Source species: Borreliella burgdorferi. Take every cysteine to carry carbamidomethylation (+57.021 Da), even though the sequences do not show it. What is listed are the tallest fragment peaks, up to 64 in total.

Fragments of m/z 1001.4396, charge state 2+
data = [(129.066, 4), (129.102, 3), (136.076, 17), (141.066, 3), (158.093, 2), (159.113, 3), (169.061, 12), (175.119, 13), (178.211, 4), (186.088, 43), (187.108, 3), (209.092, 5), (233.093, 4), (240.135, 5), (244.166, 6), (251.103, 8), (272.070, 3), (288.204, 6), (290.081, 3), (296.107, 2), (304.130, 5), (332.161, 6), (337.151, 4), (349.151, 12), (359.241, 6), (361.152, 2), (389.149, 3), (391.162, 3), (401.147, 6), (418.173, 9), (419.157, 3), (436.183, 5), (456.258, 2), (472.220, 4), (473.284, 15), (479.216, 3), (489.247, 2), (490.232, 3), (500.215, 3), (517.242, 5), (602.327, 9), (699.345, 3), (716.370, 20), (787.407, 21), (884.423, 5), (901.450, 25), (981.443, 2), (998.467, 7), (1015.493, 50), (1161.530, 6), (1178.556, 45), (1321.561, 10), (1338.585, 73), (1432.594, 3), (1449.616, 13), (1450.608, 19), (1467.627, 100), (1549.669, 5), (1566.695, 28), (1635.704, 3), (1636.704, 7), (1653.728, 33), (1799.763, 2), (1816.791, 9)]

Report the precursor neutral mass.
The expression (m/z − 1.00728) × 2 evaluates to 2000.865 Da.

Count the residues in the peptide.
17 residues.

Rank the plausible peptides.
GQYSVECYNNANENALR (prob. 0.99)

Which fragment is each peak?
immonium Y at 136.08 | a2 at 158.09 | int SV-CO at 159.11 | b2-NH3 at 169.06 | y1 at 175.12 | b2 at 186.09 | int SV at 187.11 | int YS-H2O at 233.09 | int YS at 251.10 | int EC-H2O at 272.07 | y2 at 288.20 | int EC at 290.08 | b3 at 349.15 | y3 at 359.24 | int VEC at 389.15 | b4-H2O at 418.17 | b4-NH3 at 419.16 | b4 at 436.18 | y4-NH3 at 456.26 | y4 at 473.28 | int YSVE at 479.22 | b5-H2O at 517.24 | y5 at 602.33 | y6-NH3 at 699.35 | y6 at 716.37 | y7 at 787.41 | y8-NH3 at 884.42 | y8 at 901.45 | y9-NH3 at 998.47 | y9 at 1015.49 | y10-NH3 at 1161.53 | y10 at 1178.56 | y11-NH3 at 1321.56 | y11 at 1338.59 | y12-H2O at 1449.62 | y12-NH3 at 1450.61 | y12 at 1467.63 | y13-NH3 at 1549.67 | y13 at 1566.70 | y14-NH3 at 1636.70 | y14 at 1653.73 | y15-NH3 at 1799.76 | y15 at 1816.79

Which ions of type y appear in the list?
y1, y2, y3, y4, y5, y6, y7, y8, y9, y10, y11, y12, y13, y14 and y15.

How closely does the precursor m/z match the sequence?
Computed m/z 1001.4396, giving 0.0 ppm error.